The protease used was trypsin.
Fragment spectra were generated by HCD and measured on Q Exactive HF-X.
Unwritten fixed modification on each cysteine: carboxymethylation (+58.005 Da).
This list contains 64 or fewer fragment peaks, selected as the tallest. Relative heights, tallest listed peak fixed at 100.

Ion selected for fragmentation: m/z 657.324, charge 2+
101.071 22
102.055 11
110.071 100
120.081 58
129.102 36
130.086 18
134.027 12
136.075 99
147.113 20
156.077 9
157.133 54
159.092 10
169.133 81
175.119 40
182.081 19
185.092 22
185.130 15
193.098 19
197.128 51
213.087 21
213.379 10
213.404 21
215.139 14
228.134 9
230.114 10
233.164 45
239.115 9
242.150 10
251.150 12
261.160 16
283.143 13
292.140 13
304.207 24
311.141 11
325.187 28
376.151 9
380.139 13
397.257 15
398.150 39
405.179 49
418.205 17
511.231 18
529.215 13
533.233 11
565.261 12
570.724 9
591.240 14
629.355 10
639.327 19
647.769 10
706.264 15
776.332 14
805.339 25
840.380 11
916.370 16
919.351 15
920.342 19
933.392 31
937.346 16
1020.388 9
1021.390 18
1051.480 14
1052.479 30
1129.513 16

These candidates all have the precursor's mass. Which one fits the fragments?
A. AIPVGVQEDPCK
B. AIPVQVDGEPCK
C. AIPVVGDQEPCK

B, that is, AIPVQVDGEPCK. Ion types: b and y; matched: 6 for A, 9 for B and 6 for C.

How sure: 99%
Peak assignments: 147.113 (y1), 405.179 (y3), 591.240 (y5), 706.264 (y6), 805.339 (y7), 933.392 (y8), 1129.513 (y10), 565.261 (y10(2+)), 185.130 (b2), 129.102 (y1-18), 130.086 (y1-17), 916.370 (y8-17), 157.133 (a2), 101.071 (Q immonium), 102.055 (E immonium)